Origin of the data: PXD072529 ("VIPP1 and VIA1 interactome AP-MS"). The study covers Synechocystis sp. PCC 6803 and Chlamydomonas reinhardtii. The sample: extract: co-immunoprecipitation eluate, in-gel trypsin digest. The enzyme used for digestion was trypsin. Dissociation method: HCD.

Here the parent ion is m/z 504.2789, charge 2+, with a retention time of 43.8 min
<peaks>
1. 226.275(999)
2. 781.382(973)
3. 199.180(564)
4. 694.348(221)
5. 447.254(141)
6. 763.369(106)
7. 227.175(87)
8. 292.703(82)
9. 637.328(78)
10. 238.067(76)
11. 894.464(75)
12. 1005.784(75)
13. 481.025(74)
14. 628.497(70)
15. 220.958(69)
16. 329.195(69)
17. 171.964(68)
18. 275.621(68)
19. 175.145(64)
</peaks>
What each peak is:
mz,ion
694.348,y5
781.382,y6 +S
894.464,y7 +L
227.175,b2 +IL
763.369,y6-18
199.180,a2
Top candidate: ILSDTW(+3.99)IR - outside chance, 35%
Precursor neutral mass: 1006.543 Da